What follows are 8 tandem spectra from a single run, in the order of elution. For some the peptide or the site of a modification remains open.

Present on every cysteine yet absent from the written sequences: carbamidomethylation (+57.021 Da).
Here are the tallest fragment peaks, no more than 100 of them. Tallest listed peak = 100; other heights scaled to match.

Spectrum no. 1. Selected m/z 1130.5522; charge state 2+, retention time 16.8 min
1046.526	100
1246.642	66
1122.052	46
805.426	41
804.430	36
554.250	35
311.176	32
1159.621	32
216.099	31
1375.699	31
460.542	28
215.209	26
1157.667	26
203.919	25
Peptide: QSINQSNNQSINQTNNQSIK
Posterior probability: 0.90
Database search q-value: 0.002; Residues whose order the peaks leave open: Q1-S2, I3-Q9, N12-Q13, T14-K20
Marked peaks: {"b2": 216.099, "b3-H2O": 311.176, "y7": 804.430, "y9": 1046.526, "precursor-NH3++": 1122.052, "y10": 1159.621, "y11": 1246.642}

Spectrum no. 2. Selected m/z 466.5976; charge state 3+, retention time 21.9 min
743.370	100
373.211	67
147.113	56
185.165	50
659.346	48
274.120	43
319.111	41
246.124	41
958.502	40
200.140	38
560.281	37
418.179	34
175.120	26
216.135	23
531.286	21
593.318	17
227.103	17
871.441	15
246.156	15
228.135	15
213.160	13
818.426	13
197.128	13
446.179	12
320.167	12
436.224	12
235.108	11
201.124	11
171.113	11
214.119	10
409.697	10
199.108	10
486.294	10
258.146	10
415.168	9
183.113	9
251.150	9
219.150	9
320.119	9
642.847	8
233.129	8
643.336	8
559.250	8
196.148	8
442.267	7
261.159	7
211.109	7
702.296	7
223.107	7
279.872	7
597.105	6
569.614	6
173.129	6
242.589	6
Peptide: IVNISKPDINER
Posterior probability: 0.90
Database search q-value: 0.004; Residues whose order the peaks leave open: N3-I4, S5-K6, P7-D8, I9-E11
Marked peaks: {"y1": 175.120, "a2": 185.165, "b2": 213.160, "y4": 531.286, "y10++": 593.318, "y11++": 642.847, "y6": 743.370, "y8": 958.502}

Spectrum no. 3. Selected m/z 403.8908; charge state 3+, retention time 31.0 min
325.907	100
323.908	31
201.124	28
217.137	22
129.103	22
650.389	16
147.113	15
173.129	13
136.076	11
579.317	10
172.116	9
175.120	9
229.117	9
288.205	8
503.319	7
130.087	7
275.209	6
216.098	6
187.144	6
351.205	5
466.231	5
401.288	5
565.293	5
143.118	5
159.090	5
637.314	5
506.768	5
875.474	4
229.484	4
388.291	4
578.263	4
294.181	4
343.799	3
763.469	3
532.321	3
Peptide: MIDSIFDIKK
Posterior probability: 0.98
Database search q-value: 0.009; Residues whose order the peaks leave open: M1-S4
Marked peaks: {"y1-H2O": 129.103, "y1-NH3": 130.087, "y1": 147.113, "a2": 217.137, "y2": 275.209, "y3": 388.291, "y4": 503.319, "y5": 650.389, "y6": 763.469}

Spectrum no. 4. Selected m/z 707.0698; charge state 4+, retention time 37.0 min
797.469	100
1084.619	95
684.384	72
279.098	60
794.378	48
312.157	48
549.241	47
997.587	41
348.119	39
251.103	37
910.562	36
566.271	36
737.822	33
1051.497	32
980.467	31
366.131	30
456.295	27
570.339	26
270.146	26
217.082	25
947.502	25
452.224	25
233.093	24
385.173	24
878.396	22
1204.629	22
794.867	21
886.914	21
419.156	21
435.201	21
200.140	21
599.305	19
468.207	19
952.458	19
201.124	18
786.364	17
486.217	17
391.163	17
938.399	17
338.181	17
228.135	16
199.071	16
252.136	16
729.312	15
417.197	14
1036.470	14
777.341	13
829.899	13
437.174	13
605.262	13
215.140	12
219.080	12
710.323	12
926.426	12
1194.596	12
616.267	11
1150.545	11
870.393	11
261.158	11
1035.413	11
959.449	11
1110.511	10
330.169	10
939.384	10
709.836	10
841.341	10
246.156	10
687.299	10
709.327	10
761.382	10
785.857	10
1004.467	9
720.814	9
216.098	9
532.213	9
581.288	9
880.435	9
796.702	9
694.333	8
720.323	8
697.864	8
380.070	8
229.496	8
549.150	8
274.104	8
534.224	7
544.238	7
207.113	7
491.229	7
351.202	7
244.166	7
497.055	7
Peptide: INDKISHCM[+15.9949]KNTEGSTCINGCQNK
Posterior probability: 0.30
Marked peaks: {"a2": 200.140, "b2": 228.135, "y2": 261.158, "b7+++": 270.146, "y7++": 417.197, "y4-NH3": 532.213, "y4": 549.241, "y6": 720.323, "b13-NH3++": 785.857, "b13-NH3++ M+1": 786.364, "b13++": 794.378, "b19++": 1110.511}

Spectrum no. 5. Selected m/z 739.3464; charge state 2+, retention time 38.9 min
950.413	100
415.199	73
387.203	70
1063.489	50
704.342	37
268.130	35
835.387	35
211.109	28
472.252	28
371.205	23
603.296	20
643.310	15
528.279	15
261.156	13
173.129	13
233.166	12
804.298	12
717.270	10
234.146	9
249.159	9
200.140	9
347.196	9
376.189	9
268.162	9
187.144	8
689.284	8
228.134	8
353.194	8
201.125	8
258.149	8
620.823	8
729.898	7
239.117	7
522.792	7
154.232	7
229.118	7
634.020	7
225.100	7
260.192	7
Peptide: not identified

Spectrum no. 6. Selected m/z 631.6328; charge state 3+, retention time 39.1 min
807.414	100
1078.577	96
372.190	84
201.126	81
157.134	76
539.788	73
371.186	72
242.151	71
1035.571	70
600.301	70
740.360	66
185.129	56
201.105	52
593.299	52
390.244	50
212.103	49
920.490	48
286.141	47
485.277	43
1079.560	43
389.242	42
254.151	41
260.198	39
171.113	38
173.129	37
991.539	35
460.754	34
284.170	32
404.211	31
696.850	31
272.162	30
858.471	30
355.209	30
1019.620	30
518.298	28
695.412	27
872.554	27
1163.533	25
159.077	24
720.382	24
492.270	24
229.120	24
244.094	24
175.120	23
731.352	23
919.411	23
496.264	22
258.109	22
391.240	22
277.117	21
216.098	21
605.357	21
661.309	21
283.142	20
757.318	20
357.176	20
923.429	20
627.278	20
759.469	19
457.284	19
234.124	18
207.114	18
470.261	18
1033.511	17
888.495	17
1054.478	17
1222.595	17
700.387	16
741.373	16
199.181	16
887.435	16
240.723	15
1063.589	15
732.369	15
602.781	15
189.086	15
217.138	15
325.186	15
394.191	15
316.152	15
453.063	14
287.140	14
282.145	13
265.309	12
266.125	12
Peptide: KDDQLMTSSFFSDLMK
Posterior probability: 0.85
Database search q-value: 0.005; Residues whose order the peaks leave open: K1-L5, T7-S8, S12-D13, L14-K16
Marked peaks: {"y3": 391.240, "y5": 593.299, "b5": 600.301, "b6": 731.352, "y6": 740.360, "y7": 887.435, "b8": 919.411}
Probable second peptide in the scan: KENIPLYLYESFMDK, charge 3, m/z 630.65; its peaks: b3 372.190, b4 485.277, y5 627.278, b6 695.412, b7 858.471

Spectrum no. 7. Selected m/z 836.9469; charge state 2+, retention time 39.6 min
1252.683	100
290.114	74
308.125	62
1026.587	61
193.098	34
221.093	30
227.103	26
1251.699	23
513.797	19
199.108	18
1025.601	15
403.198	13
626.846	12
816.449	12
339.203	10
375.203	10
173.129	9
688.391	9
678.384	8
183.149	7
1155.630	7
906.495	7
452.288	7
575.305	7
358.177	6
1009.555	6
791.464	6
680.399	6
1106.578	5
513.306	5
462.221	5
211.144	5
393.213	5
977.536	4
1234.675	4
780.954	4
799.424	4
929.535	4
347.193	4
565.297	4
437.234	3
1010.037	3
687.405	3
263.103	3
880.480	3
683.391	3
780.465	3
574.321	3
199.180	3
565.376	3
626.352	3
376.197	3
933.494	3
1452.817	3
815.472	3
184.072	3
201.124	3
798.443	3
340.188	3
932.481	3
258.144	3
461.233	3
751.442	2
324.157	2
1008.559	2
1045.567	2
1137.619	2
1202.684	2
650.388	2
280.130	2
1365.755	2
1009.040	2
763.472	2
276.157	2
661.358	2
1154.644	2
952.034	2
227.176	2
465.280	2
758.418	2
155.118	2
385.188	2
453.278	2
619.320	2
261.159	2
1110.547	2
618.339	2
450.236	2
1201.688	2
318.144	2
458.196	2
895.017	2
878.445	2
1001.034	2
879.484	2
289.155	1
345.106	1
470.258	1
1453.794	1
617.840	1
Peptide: unknown

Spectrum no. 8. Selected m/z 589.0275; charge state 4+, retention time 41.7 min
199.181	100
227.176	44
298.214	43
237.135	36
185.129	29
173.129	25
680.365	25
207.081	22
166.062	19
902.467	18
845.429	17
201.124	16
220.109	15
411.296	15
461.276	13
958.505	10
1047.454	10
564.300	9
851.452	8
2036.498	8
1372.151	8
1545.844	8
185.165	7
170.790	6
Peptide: unidentified

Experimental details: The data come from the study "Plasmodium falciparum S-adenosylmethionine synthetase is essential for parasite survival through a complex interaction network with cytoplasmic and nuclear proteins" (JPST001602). The protease used was trypsin. Fragmentation method: HCD.